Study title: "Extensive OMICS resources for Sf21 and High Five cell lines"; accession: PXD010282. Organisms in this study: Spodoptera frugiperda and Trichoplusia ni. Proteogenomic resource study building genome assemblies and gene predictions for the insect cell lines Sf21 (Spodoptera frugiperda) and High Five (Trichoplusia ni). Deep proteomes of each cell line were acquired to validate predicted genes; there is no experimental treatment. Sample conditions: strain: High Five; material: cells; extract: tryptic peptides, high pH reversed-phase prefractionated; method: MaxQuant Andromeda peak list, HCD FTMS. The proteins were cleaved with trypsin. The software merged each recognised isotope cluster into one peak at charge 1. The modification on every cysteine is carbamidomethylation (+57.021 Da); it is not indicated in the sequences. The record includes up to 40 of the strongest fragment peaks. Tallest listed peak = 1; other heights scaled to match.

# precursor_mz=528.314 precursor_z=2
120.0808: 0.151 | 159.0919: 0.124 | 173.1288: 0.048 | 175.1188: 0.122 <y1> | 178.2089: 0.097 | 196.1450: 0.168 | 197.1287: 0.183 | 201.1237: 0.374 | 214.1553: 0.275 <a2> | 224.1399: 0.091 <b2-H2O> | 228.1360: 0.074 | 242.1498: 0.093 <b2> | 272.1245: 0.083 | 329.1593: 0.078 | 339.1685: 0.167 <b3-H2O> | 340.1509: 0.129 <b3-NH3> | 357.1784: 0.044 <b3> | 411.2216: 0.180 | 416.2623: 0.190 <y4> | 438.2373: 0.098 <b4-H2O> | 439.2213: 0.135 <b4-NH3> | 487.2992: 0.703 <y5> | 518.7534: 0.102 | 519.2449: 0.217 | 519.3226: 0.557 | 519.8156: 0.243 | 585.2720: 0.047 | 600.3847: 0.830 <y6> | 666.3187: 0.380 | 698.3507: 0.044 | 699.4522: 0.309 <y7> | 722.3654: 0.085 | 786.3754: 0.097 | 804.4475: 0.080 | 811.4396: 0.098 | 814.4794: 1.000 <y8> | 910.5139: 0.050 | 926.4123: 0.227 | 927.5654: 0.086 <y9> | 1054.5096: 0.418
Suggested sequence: QLDVLAAVAR (prob. 0.99)
Formula: C46H82N14O14 | Theoretical neutral mass: 1054.6135 Da | Bond coverage: 7 of 9 | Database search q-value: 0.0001 | Taxon: Trichoplusia ni | Residues the ladder does not order: A7-A9